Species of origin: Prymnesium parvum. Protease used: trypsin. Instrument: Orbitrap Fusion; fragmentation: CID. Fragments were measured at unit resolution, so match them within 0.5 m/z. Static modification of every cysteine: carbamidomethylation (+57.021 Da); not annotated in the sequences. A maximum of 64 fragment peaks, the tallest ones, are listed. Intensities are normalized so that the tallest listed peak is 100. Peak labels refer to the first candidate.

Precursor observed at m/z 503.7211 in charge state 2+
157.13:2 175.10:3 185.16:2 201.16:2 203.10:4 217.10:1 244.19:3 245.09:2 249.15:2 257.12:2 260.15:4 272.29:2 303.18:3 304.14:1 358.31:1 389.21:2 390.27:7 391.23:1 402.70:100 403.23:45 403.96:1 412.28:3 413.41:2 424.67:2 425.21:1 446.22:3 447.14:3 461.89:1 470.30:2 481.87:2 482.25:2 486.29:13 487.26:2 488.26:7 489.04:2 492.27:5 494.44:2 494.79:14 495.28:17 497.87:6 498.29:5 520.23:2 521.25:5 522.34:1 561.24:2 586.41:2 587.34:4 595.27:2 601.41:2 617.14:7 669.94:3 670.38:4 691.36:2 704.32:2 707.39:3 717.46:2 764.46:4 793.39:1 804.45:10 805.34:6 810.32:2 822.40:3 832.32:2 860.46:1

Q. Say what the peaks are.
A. 303.18 (y2); 390.27 (y3); 521.25 (y4); 707.39 (y5); 804.45 (y6); 402.70 (y6²⁺); 203.10 (b2); 486.29 (b4); 617.14 (b5); 494.79 (precursor-H2O²⁺); 391.23 (y3 M+1); 487.26 (b4 M+1); 522.34 (y4 M+1); 805.34 (y6 M+1)

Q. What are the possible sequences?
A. SDPWMSQR - 0.99

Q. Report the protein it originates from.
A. Uncharacterized protein (AB1Y20_003133, A0AB34JB65), residues 75 to 82.

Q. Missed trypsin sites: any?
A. Zero missed sites.